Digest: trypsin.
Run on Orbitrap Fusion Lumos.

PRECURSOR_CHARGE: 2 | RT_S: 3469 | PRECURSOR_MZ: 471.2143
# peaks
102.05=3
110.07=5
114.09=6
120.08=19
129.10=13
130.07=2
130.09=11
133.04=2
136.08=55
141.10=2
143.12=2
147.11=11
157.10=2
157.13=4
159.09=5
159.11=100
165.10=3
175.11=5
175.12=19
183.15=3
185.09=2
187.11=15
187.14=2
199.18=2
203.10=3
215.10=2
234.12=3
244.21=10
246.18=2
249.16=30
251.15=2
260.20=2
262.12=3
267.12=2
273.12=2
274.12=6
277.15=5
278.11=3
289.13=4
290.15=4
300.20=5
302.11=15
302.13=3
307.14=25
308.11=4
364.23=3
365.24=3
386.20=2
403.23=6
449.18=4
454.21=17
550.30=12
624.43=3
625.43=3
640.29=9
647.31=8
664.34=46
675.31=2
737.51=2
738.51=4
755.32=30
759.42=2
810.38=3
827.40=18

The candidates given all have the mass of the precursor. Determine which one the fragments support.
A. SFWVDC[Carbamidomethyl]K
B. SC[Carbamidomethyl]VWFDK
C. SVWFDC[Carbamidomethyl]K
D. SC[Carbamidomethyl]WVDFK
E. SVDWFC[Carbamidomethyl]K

The answer is SVDWFC[Carbamidomethyl]K, option E.

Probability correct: 99%
Fragment annotation:
120.08 → immonium F
129.10 → y1-18
130.09 → y1-17
133.04 → immonium C(cam)
147.11 → y1
159.09 → immonium W
159.11 → a2
187.11 → b2
215.10 → internal-VD
274.12 → internal-DW-28
289.13 → y2-18
302.11 → internal-DW
302.13 → b3
307.14 → y2
308.11 → internal-FC[Carbamidomethyl]
449.18 → internal-DWF
454.21 → y3
640.29 → y4
755.32 → y5
Looks chimeric with: LYNFIDR, 2+, precursor 470.75. Ions: y1 175.12, b2 277.15, y2 290.15, y3 403.23, y4 550.30, y5 664.34, y6 827.40